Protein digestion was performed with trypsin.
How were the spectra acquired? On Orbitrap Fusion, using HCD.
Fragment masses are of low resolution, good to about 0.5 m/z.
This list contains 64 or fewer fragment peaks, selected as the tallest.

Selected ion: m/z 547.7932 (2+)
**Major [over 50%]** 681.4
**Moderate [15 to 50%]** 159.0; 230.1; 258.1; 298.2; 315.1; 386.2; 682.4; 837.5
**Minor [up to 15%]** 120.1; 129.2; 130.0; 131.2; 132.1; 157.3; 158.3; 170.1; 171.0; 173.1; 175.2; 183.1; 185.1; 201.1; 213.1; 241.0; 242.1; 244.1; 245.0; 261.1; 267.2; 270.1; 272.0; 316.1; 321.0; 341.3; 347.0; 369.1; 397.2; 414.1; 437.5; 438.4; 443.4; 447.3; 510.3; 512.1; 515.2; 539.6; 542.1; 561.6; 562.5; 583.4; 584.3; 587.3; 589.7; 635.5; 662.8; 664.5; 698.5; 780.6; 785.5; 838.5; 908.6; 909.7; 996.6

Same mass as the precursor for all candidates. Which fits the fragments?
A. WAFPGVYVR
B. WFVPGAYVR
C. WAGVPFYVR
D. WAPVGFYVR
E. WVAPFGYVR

It's C: WAGVPFYVR.

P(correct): 99%
Labelled peaks: 175.2 is y1 | 437.5 is y3 | 584.3 is y4 | 681.4 is y5 | 341.3 is y5^2+ | 780.6 is y6 | 837.5 is y7 | 908.6 is y8 | 258.1 is b2 | 315.1 is b3 | 664.5 is y5-17 | 298.2 is b3-17 | 230.1 is a2 | 386.2 is a4 | 120.1 is imm F | 682.4 is y5 isotope | 838.5 is y7 isotope | 909.7 is y8 isotope